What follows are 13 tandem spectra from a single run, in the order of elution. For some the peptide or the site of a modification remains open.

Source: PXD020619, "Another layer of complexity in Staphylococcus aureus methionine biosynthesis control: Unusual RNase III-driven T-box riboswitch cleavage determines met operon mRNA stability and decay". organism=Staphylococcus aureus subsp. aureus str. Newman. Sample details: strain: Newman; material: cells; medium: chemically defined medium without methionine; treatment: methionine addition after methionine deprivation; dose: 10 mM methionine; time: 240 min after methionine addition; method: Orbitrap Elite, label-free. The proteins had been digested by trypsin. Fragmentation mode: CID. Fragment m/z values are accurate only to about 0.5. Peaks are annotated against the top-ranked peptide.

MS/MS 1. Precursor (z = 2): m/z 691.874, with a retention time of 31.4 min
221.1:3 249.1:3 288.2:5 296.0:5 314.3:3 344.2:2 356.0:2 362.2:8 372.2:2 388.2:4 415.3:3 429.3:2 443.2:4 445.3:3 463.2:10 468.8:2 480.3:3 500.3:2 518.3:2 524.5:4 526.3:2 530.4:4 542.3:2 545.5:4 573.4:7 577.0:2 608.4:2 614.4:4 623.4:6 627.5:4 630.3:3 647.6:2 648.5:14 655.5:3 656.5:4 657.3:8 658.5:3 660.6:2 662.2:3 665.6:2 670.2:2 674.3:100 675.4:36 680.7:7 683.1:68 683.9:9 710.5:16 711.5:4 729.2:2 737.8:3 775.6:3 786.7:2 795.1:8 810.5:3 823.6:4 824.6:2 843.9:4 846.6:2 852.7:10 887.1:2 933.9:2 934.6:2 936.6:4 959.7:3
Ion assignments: 388.2 [y3] | 573.4 [y4] | 710.5 [y5] | 823.6 [y6] | 936.6 [y7] | 810.5 [b7] | 314.3 [b3-H2O] | 542.3 [b5-H2O] | 655.5 [b6-H2O] | 683.1 [prec-H2O^2+] | 711.5 [y5 iso1] | 824.6 [y6 iso1]
Candidate: ETTDLLHK[Carbamidomethyl]VNR
Certainty: 0.70
Runners-up: nothing close

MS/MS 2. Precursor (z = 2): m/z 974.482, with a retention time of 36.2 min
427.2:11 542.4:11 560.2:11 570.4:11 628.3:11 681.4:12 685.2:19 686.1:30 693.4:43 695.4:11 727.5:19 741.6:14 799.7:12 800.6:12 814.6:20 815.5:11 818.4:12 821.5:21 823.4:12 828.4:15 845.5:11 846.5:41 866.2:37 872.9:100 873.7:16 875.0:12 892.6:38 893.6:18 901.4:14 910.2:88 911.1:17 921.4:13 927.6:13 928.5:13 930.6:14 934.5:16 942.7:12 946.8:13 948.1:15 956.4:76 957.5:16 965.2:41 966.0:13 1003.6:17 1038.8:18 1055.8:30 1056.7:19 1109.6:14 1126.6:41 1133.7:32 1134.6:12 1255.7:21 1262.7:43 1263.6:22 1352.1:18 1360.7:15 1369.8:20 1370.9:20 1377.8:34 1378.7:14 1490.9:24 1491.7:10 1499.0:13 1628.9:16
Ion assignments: 693.4 [y6] | 821.5 [y7] | 892.6 [y8] | 1133.7 [y10] | 1262.7 [y11] | 1377.8 [y12] | 1490.9 [y13] | 910.2 [y16^2+] | 570.4 [b5] | 814.6 [b7] | 927.6 [b8] | 1055.8 [b9] | 1126.6 [b10] | 1369.8 [b12] | 1628.9 [b14] | 872.9 [b15^2+] | 1003.6 [y9-NH3] | 1360.7 [y12-NH3] | 1038.8 [b9-NH3] | 1109.6 [b10-NH3] | 542.4 [a5] | 965.2 [prec-H2O^2+] | 815.5 [b7 iso1] | 893.6 [y8 iso1] | 1056.7 [b9 iso1] | 1134.6 [y10 iso1] | 1263.6 [y11 iso1] | 1370.9 [b12 iso1] | 1378.7 [y12 iso1] | 1491.7 [y13 iso1]
Candidate: KAQELDELQAKDQMDGK picked at isotope +1
Certainty: 0.90
Runners-up: KAQELDELQ[Deamidated]AKDQMDGK, 0.10
Either deamidation, or the instrument picked a heavier isotope.
PTMs: none

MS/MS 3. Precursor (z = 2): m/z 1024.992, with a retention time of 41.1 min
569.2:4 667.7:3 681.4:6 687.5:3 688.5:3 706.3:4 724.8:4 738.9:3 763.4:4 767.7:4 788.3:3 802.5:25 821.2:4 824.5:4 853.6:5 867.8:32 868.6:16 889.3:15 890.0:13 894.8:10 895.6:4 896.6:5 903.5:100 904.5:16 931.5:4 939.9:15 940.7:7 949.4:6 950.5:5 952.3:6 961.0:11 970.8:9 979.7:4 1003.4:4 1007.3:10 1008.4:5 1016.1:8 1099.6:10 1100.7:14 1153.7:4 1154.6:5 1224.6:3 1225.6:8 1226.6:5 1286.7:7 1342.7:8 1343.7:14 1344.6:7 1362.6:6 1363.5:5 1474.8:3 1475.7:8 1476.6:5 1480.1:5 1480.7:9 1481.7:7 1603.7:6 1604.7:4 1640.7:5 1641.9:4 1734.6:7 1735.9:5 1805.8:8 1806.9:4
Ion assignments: 688.5 [y6] | 896.6 [y8] | 1100.7 [y10] | 1286.7 [y11] | 1343.7 [y12] | 1480.7 [y13] | 1640.7 [y14] | 889.3 [y15^2+] | 939.9 [y16^2+] | 569.2 [b5] | 706.3 [b6] | 763.4 [b7] | 949.4 [b8] | 1224.6 [b11] | 1474.8 [b13] | 1603.7 [b14] | 802.5 [b14^2+] | 867.8 [b15^2+] | 1805.8 [b16] | 903.5 [b16^2+] | 1016.1 [prec-H2O^2+] | 1344.6 [y12 iso1] | 1481.7 [y13 iso1] | 1604.7 [b14 iso1] | 1641.9 [y14 iso1] | 1806.9 [b16 iso1]
Candidate: AVTHC[Carbamidomethyl]HGWGFAHLQ[Deamidated]MAPK
Certainty: 0.90
Runners-up: nothing close
PTMs: carbamidomethylation on C5 and deamidation on Q14

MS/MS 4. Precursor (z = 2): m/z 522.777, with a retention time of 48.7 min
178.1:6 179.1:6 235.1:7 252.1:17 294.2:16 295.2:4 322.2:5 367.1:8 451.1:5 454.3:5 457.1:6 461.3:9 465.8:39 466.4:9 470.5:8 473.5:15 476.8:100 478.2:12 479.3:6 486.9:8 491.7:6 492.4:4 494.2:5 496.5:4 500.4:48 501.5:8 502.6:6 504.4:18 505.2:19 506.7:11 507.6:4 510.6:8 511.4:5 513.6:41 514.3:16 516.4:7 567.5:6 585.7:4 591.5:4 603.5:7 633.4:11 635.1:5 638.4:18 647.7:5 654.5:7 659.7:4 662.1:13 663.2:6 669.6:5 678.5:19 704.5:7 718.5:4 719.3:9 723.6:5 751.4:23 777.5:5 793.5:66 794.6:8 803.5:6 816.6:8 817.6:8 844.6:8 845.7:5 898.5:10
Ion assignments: 294.2 [y2] | 478.2 [y4] | 591.5 [y5] | 678.5 [y6] | 793.5 [y7] | 252.1 [b2] | 367.1 [b3] | 454.3 [b4] | 638.4 [b6] | 751.4 [b7] | 898.5 [b8] | 461.3 [y4-NH3] | 513.6 [prec-H2O^2+] | 794.6 [y7 iso1]
Candidate: GH[Carbamidomethyl]DSIAIFK
Certainty: 0.40
Runners-up: [Carbamidomethyl]-GHDSIAIFK, 0.30
Localization is not certain.

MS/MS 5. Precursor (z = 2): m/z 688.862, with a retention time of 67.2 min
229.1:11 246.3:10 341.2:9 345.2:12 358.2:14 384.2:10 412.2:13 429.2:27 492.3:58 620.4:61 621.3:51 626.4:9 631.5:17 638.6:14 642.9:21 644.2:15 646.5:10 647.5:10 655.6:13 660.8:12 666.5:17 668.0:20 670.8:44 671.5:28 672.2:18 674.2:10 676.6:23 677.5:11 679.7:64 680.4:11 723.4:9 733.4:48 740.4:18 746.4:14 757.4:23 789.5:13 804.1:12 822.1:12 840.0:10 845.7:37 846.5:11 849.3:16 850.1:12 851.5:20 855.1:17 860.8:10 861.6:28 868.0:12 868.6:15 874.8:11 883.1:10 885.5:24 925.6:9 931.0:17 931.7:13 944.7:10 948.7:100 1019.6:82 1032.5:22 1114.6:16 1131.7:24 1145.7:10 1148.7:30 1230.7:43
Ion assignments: 246.3 [y2] | 345.2 [y3] | 492.3 [y4] | 620.4 [y5] | 733.4 [y6] | 861.6 [y7] | 948.7 [y8] | 1019.6 [y9] | 1148.7 [y10] | 229.1 [b2] | 358.2 [b3] | 429.2 [b4] | 644.2 [b6] | 757.4 [b7] | 885.5 [b8] | 1032.5 [b9] | 1230.7 [b11] | 341.2 [b3-NH3] | 412.2 [b4-NH3] | 740.4 [b7-NH3] | 1114.6 [b10-NH3] | 1131.7 [b10 or y10-NH3] | 679.7 [prec-H2O^2+]
Candidate: [Carbamidomethyl]-GNEASQLQFVVK
Certainty: 0.55
Runners-up: nothing close

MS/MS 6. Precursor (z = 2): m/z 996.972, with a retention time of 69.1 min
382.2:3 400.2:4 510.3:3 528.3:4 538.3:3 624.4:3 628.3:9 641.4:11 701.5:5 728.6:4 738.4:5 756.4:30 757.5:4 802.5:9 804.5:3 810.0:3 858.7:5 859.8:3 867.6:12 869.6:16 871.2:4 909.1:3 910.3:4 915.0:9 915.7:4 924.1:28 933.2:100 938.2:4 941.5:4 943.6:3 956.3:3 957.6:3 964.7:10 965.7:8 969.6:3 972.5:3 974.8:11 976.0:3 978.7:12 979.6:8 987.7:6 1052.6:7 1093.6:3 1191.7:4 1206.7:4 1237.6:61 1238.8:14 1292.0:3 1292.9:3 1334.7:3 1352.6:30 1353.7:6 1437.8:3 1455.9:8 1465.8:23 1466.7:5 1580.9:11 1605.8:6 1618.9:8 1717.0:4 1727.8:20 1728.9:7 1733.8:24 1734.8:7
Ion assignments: 538.3 [y4] | 701.5 [y5] | 802.5 [y6] | 1052.6 [y8] | 1237.6 [y10] | 1352.6 [y11] | 1465.8 [y12] | 1580.9 [y13] | 1727.8 [y14] | 933.2 [y15^2+] | 528.3 [b4] | 641.4 [b5] | 756.4 [b6] | 941.5 [b8] | 1191.7 [b10] | 1455.9 [b12] | 1618.9 [b13] | 1733.8 [b14] | 867.6 [b14^2+] | 1334.7 [y11-H2O] | 510.3 [b4-H2O] | 624.4 [b5-NH3] | 738.4 [b6-H2O] | 1437.8 [b12-H2O] | 915.0 [b15-H2O^2+] | 924.1 [b15^2+ or y15-H2O^2+] | 757.5 [b6 iso1] | 1238.8 [y10 iso1] | 1353.7 [y11 iso1] | 1466.7 [y12 iso1] | 1728.9 [y14 iso1] | 1734.8 [b14 iso1]
Candidate: KHFDLN[Deamidated]GQSYTYYDLK
Certainty: 0.98
Runners-up: nothing close
PTMs: deamidation on N6

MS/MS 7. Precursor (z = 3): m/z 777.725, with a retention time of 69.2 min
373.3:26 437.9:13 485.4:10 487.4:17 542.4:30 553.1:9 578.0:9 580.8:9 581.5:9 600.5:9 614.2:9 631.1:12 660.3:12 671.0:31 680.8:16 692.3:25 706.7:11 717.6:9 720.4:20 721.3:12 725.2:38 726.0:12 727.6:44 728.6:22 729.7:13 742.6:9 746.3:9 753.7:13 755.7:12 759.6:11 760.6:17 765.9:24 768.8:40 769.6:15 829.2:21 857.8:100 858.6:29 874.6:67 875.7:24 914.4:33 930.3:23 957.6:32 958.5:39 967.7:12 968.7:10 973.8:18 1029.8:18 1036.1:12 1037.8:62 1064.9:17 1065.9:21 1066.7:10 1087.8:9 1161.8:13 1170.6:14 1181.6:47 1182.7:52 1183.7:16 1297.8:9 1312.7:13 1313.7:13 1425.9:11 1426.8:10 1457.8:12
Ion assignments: 485.4 [y5] | 727.6 [y7] | 874.6 [y8] | 437.9 [y8^2+] | 973.8 [y9] | 1161.8 [y11] | 581.5 [y11^2+] | 631.1 [y12^2+] | 829.2 [y16^2+] | 857.8 [y17^2+] | 914.4 [y18^2+] | 957.6 [y19^2+] | 1037.8 [y20^2+] | 692.3 [y20^3+] | 725.2 [y21^3+] | 1170.6 [b12] | 1457.8 [b15] | 1064.9 [b21^2+] | 600.5 [b6-H2O] | 671.0 [b14-H2O^2+] | 487.4 [b5-H2O or y9^2+] | 553.1 [y10^2+ or y16^3+] | 728.6 [y7 iso1] | 875.7 [y8 iso1]
Candidate: GTVC[Carbamidomethyl]SLGSHDGVGMVFGK[Carbamidomethyl]PIAGK
Certainty: 0.45
Runners-up: GTVC[Carbamidomethyl]SLGSHDGVGMVFGKPIAGK[Carbamidomethyl], 0.20
Localization is not certain.

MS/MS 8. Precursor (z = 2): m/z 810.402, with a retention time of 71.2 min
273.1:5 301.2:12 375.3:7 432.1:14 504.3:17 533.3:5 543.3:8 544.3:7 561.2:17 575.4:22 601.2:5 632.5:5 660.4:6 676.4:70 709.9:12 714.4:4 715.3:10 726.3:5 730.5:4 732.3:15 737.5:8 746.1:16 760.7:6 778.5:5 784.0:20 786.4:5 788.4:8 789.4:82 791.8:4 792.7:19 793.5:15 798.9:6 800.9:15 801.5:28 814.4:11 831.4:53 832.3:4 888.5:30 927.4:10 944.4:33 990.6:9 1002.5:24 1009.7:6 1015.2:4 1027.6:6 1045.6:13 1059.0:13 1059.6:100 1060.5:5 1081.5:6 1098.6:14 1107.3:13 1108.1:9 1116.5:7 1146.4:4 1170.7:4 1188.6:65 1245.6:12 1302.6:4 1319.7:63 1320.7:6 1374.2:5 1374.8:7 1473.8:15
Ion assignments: 375.3 [y3] | 504.3 [y4] | 575.4 [y5] | 676.4 [y6] | 789.4 [y7] | 888.5 [y8] | 1002.5 [y9] | 1059.6 [y10] | 1188.6 [y11] | 1319.7 [y12] | 660.4 [y12^2+] | 709.9 [y13^2+] | 301.2 [b3] | 432.1 [b4] | 561.2 [b5] | 732.3 [b7] | 831.4 [b8] | 944.4 [b9] | 1045.6 [b10] | 1116.5 [b11] | 1245.6 [b12] | 1473.8 [b14] | 1170.7 [y11-H2O] | 1302.6 [y12-NH3] | 543.3 [b5-H2O] | 714.4 [b7-H2O] | 715.3 [b7-NH3] | 814.4 [b8-NH3] | 927.4 [b9-NH3] | 1027.6 [b10-H2O] | 1098.6 [b11-H2O] | 273.1 [a3] | 533.3 [a5] | 801.5 [prec-H2O^2+] | 832.3 [b8 iso1] | 1060.5 [y10 iso1] | 1320.7 [y12 iso1]
Candidate: [Carbamidomethyl]-SGVMEGNVITAEEVK
Certainty: 0.65
Runners-up: nothing close

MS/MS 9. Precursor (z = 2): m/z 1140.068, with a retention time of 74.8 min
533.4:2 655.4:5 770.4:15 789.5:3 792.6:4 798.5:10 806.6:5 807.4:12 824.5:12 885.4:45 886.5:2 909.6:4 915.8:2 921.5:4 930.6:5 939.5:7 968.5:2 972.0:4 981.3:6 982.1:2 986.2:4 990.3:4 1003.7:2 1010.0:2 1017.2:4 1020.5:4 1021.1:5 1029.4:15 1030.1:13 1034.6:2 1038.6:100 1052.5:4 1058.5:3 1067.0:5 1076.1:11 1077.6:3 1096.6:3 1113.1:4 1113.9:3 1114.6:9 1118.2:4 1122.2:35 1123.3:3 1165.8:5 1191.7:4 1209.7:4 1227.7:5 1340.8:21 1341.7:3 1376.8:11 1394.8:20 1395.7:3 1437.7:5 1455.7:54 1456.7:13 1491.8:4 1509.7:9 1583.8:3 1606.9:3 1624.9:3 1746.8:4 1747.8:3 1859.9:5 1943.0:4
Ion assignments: 533.4 [y5] | 824.5 [y7] | 939.5 [y8] | 1052.5 [y9] | 1165.8 [y10] | 1394.8 [y12] | 1509.7 [y13] | 1624.9 [y14] | 1017.2 [y17^2+] | 655.4 [b5] | 770.4 [b6] | 885.4 [b7] | 1114.6 [b9] | 1227.7 [b10] | 1340.8 [b11] | 1455.7 [b12] | 1583.8 [b13] | 1746.8 [b14] | 1859.9 [b15] | 1038.6 [b17^2+] | 807.4 [y7-NH3] | 921.5 [y8-H2O] | 1034.6 [y9-H2O] | 1376.8 [y12-H2O] | 1491.8 [y13-H2O] | 1606.9 [y14-H2O] | 968.5 [b8-H2O] | 1096.6 [b9-H2O] | 1209.7 [b10-H2O] | 1437.7 [b12-H2O] | 1943.0 [b16-H2O] | 886.5 [b7 iso1] | 1341.7 [b11 iso1] | 1395.7 [y12 iso1] | 1456.7 [b12 iso1] | 1747.8 [b14 iso1]
Candidate: VFHRDDDTKLIDQYLTN[Deamidated]GK
Certainty: 0.98
Runners-up: nothing close
PTMs: deamidation on N17

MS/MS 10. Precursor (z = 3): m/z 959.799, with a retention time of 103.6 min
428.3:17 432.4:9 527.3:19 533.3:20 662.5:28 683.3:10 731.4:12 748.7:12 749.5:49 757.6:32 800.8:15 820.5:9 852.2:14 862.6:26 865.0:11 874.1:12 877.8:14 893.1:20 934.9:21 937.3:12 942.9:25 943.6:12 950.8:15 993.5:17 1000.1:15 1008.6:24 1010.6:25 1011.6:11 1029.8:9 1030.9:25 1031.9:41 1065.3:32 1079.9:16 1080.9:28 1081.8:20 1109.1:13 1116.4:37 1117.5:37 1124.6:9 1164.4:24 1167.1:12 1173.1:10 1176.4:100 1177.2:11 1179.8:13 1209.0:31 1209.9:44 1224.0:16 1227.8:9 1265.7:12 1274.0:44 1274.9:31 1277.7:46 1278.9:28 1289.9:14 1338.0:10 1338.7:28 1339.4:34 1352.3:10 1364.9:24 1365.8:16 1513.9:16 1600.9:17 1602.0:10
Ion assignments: 432.4 [y3] | 533.3 [y4] | 662.5 [y5] | 749.5 [y6] | 862.6 [y7] | 993.5 [y8] | 1124.6 [y9] | 757.6 [y12^2+] | 1600.9 [y13] | 800.8 [y13^2+] | 1176.4 [y20^2+] | 1289.9 [y22^2+] | 428.3 [b3] | 527.3 [b4] | 1010.6 [b8] | 1277.7 [b11] | 1364.9 [b12] | 877.8 [b15^2+] | 1008.6 [b17^2+] | 1065.3 [b18^2+] | 1173.1 [b20^2+] | 1224.0 [b21^2+] | 1352.3 [b23^2+] | 1164.4 [b20-H2O^2+] | 731.4 [b13^2+ or y6-H2O] | 1011.6 [b8 iso1] | 1278.9 [b11 iso1] | 1365.8 [b12 iso1] | 1602.0 [y13 iso1]
Candidate: [Carbamidomethyl]-LEQVPTREPGISPYEMMLSETQER
Certainty: 0.60
Runners-up: LE[Carbamidomethyl]QVPTREPGISPYEMMLSETQER, 0.10
Localization is not certain.

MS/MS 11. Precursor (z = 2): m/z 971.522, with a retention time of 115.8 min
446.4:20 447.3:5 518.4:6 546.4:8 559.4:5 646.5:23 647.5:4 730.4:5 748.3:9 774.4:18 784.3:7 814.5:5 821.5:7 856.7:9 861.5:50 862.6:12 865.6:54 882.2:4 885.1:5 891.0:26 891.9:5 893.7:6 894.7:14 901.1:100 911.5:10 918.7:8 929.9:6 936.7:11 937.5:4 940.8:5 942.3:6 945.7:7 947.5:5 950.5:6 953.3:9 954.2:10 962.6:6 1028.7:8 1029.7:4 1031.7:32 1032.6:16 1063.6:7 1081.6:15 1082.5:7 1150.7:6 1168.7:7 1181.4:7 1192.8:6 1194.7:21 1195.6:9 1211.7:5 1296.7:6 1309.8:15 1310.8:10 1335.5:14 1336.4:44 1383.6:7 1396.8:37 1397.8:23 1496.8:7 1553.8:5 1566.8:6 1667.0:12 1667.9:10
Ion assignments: 446.4 [y4] | 559.4 [y5] | 646.5 [y6] | 774.4 [y7] | 861.5 [y8] | 1031.7 [y10] | 1194.7 [y11] | 1309.8 [y12] | 1396.8 [y13] | 1566.8 [y15] | 865.6 [y16^2+] | 546.4 [b5] | 748.3 [b7] | 911.5 [b8] | 1081.6 [b10] | 1168.7 [b11] | 1296.7 [b12] | 1383.6 [b13] | 1496.8 [b14] | 1553.8 [b15] | 1667.0 [b16] | 856.7 [y16-H2O^2+] | 730.4 [b7-H2O] | 950.5 [b9-H2O] | 1063.6 [b10-H2O] | 1150.7 [b11-H2O] | 518.4 [a5] | 962.6 [prec-H2O^2+] | 447.3 [y4 iso1] | 647.5 [y6 iso1] | 862.6 [y8 iso1] | 1032.6 [y10 iso1] | 1082.5 [b10 iso1] | 1195.6 [y11 iso1] | 1310.8 [y12 iso1] | 1397.8 [y13 iso1] | 1667.9 [b16 iso1]
Candidate: IVYGISDYGLSQSLGITR
Certainty: 0.99
Runners-up: nothing close
PTMs: none

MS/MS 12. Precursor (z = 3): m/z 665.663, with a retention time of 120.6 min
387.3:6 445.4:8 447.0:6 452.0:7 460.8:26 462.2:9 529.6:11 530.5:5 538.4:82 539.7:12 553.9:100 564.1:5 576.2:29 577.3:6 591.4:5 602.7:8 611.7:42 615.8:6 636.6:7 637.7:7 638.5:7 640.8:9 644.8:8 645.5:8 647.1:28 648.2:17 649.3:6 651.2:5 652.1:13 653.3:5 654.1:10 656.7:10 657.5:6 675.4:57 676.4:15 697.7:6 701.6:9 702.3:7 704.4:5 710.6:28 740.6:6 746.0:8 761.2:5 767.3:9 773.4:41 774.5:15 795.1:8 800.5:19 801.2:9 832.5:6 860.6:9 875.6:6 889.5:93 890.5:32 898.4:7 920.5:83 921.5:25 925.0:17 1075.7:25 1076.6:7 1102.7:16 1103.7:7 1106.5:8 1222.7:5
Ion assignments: 462.2 [y3] | 576.2 [y4] | 675.4 [y5] | 774.5 [y6] | 889.5 [y7] | 445.4 [y7^2+] | 1075.7 [y8] | 538.4 [y8^2+] | 1222.7 [y9] | 645.5 [b5] | 702.3 [b6] | 773.4 [b7] | 387.3 [b7^2+] | 460.8 [b8^2+] | 1106.5 [b9] | 553.9 [b9^2+] | 710.6 [b12^2+] | 767.3 [b13^2+] | 860.6 [b14^2+] | 925.0 [b15^2+] | 652.1 [b11-H2O^2+] | 701.6 [b12-H2O^2+] | 611.7 [b10^2+ or y9^2+] | 577.3 [y4 iso1] | 676.4 [y5 iso1] | 890.5 [y7 iso1] | 1076.6 [y8 iso1]
Candidate: RPDYIGAFWN[Deamidated]VVNWEK
Certainty: 0.95
Runners-up: nothing close
PTMs: deamidation on N10

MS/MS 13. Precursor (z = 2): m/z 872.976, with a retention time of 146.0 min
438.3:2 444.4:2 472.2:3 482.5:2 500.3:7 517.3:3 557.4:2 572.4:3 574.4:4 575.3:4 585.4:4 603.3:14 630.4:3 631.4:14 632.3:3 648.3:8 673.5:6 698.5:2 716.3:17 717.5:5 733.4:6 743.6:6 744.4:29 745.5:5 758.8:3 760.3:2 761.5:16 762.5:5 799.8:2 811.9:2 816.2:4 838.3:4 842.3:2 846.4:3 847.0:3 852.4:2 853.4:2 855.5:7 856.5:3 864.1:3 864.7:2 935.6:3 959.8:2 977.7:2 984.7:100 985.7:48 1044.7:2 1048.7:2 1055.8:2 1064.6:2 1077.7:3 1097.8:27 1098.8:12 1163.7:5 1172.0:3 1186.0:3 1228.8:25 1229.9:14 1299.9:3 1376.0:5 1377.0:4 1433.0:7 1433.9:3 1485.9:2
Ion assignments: 574.4 [y4] | 673.5 [y5] | 444.4 [y7^2+] | 984.7 [y8] | 1097.8 [y9] | 1228.8 [y10] | 1376.0 [y11] | 1433.0 [y12] | 816.2 [y14^2+] | 517.3 [b5] | 648.3 [b6] | 761.5 [b7] | 1299.9 [b12] | 1485.9 [b13] | 557.4 [y4-NH3] | 630.4 [b6-H2O] | 631.4 [b6-NH3] | 743.6 [b7-H2O] | 744.4 [b7-NH3] | 733.4 [a7] | 864.1 [prec-H2O^2+] | 632.3 [b6-NH3 iso1] | 745.5 [b7-NH3 iso1] | 762.5 [b7 iso1] | 985.7 [y8 iso1] | 1098.8 [y9 iso1] | 1229.9 [y10 iso1] | 1377.0 [y11 iso1] | 1433.9 [y12 iso1]
Candidate: [Carbamidomethyl]-GPTGFMIPTIVQWLK
Certainty: 0.75
Runners-up: nothing close